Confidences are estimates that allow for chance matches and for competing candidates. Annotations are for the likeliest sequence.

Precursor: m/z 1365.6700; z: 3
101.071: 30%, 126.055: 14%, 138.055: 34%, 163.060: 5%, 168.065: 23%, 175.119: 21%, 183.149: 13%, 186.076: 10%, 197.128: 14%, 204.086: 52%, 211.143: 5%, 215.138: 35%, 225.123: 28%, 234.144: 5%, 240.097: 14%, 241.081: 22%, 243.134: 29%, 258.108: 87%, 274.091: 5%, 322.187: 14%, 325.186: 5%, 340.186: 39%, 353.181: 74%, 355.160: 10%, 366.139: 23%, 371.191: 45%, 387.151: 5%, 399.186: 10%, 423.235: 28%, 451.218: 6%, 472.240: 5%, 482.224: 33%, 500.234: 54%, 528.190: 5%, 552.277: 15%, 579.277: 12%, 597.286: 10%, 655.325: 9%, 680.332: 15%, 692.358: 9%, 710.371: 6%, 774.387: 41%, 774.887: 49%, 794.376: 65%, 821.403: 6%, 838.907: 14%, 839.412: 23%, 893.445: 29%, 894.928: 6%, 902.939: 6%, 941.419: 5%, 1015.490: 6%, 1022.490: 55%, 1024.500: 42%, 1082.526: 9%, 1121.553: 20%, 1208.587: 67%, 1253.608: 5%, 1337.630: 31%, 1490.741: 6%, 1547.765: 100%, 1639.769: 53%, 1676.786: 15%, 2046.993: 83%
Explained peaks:
y1 +R 175.119
y2 +F 322.187
y3 +T 423.235
y4 +E 552.277
y5 +Q 680.332
y6 +N 794.376
y7 +V 893.445
y8 +E 1022.490
y9 +V 1121.553
y11 +ES 1337.630
y13 +PL 1547.765
y13++ 774.387
y14++ +E 838.907
y15++ +Q 902.939
y17 +EI 2046.993
b2 +PL 211.143
b10 1208.587
y17-NH3++ 1015.490
a2 183.149
internal NPL 325.186
internal PLE 340.186
internal EIQ-H2O 353.181
internal QEP 355.160
internal EIQ 371.191
internal EIQE 500.234
internal PLESVE 655.325
immonium Q 101.071
y13++ isotope 774.887
y14++ isotope 839.412
Sequence: PLWTPEEINQGAMNPLEKEIQEPLESVEVNQETFR (prob. 70%); or LPWTPEEINQGAMNPLEKEIQEPLESVEVNQETFR (prob. 20%)
These differ by one swap of neighbours.
Observed mass: 4093.988 Da

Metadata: Species of origin: Homo sapiens. Sample details: method: strong cation exchange fractionation; extract: strong cation exchange peptide fraction; fraction: SCX fraction 3. Fragmented by HCD.